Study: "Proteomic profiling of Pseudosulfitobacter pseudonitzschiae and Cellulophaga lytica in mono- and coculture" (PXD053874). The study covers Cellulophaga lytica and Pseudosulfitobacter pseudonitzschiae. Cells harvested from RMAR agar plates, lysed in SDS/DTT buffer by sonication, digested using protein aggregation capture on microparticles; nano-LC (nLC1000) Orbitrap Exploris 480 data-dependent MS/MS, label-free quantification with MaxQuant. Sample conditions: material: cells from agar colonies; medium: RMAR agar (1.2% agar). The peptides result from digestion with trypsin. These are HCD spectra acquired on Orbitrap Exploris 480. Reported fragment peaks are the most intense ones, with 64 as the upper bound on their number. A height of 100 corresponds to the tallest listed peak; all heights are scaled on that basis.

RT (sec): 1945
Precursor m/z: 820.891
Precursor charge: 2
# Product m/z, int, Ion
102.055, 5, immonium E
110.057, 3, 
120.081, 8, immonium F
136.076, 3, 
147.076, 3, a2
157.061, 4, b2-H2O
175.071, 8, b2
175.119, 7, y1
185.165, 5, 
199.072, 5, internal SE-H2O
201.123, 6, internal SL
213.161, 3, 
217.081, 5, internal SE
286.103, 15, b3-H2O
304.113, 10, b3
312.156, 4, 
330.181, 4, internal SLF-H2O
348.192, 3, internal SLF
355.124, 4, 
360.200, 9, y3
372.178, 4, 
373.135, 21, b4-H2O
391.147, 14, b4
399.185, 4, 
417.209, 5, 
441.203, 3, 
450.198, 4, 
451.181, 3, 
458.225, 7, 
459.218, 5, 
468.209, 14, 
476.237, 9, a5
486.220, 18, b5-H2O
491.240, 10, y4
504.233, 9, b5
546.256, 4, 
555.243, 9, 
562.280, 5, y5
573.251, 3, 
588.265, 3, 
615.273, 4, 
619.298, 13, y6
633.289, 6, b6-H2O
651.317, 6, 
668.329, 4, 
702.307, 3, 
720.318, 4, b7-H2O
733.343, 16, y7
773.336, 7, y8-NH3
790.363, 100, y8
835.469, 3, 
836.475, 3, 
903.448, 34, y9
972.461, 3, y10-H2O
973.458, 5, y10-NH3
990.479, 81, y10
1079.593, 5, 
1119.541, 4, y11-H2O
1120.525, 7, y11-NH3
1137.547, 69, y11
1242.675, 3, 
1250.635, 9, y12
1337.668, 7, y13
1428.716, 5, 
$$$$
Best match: SSESLFSIGNGAMGQR
Estimated confidence: almost certain, 99%
Other contenders: nothing close
Mods: none | Monoisotopic mass: 1639.7624 Da | Intensity explained: 81% | Bond coverage: 13 of 15 | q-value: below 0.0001 | Neutral mass: 1639.767 Da